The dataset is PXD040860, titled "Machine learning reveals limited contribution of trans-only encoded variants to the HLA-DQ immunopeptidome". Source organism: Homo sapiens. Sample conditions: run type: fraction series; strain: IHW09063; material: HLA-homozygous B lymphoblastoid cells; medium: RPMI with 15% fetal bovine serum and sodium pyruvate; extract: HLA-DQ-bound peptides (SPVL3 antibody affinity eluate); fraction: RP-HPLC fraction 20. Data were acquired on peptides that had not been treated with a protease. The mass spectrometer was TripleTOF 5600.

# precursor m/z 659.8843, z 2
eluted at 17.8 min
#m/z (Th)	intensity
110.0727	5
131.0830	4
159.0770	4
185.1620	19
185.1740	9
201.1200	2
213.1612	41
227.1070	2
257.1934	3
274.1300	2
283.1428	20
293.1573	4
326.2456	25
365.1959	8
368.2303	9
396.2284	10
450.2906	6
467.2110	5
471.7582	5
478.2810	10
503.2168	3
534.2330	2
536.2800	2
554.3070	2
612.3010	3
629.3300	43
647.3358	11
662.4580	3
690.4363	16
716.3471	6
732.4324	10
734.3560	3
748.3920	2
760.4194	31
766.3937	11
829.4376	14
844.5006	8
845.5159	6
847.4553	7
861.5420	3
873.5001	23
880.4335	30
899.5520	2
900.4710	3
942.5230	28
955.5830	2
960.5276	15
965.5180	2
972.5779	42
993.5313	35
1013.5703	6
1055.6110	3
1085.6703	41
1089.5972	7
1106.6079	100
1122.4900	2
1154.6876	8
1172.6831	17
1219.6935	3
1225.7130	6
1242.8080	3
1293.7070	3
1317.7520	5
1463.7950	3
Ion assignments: 110.0727 immonium H, 131.0830 internal SA-CO, 159.0770 internal SA, 213.1612 b2, 283.1428 internal PGQ, 326.2456 b3, 365.1959 internal LNH, 396.2284 internal PGQI, 478.2810 b9-NH3 2+, 554.3070 internal PGQISA, 612.3010 y7-NH3, 629.3300 y7, 690.4363 b6, 748.3920 y8-H2O, 766.3937 y8, 844.5006 b8, 845.5159 b8 M+1, 880.4335 y9, 972.5779 b9, 993.5313 y10, 1085.6703 b10, 1089.5972 y11-NH3, 1106.6079 y11, 1154.6876 b11-H2O, 1172.6831 b11, 1219.6935 y12, 1225.7130 b12-H2O
Top candidate: VIILNHPGQISAG
Reliability: very strong, 99%
Close rivals: none
Modifications: none
Theoretical neutral mass: 1317.7405 Da
Intensity explained: 66%
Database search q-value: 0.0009
Precursor neutral mass: 1317.754 Da
Order not shown by the fragments: P7-G8, A12-G13